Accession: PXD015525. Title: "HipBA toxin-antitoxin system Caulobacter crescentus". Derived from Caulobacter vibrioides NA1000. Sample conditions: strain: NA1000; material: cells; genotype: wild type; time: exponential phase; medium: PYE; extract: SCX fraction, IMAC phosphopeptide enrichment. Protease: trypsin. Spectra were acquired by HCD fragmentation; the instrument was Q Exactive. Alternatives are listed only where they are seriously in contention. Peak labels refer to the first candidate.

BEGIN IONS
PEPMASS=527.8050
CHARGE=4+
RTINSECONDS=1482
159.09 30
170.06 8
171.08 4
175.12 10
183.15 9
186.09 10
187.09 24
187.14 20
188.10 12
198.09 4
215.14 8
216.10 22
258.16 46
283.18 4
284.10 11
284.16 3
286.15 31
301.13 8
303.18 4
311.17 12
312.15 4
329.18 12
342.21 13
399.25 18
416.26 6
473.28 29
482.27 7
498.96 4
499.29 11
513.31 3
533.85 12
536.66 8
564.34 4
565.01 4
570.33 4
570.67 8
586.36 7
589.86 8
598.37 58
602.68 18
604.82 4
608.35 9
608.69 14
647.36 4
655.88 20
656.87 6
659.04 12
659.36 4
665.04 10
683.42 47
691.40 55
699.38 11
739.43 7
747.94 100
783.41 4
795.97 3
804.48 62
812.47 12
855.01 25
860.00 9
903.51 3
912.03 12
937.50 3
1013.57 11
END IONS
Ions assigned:
- 159.09: W immonium
- 175.12: y1
- 187.14: int(TL-CO)
- 188.10: int(NT-CO)
- 198.09: int(NT-H2O)
- 215.14: int(TL)
- 216.10: int(NT)
- 258.16: a2
- 286.15: b2
- 301.13: int(WN)
- 303.18: y3
- 311.17: int(NTL-H2O)
- 329.18: int(NTL)
- 342.21: y7^2
- 399.25: y11^3
- 416.26: y4
- 473.28: y5
- 498.96: y14^3
- 513.31: int(ERVK)
- 533.85: y10^2
- 536.66: y15^3
- 570.33: y16^3
- 586.36: y6
- 589.86: y11-NH3^2
- 598.37: y11^2
- 602.68: b16^3
- 608.35: y17^3
- 608.69: y17^3 13C
- 647.36: y12-NH3^2
- 655.88: y12^2
- 683.42: y7
- 691.40: y13^2
- 739.43: y14-NH3^2
- 747.94: y14^2
- 795.97: y15-NH3^2
- 804.48: y15^2
- 855.01: y16^2
- 903.51: b16^2
- 912.03: y17^2
Best hit: VWNTLLADERVKPIGLGAR (firm)
Mods: none | Elemental formula: C95H158N28O26 | Theoretical neutral mass: 2107.1902 Da | Bonds covered: 14 of 18 | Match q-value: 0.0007 | Species: Caulobacter vibrioides | Stretches of unproven order: V1-W2, R10-K12, G17-A18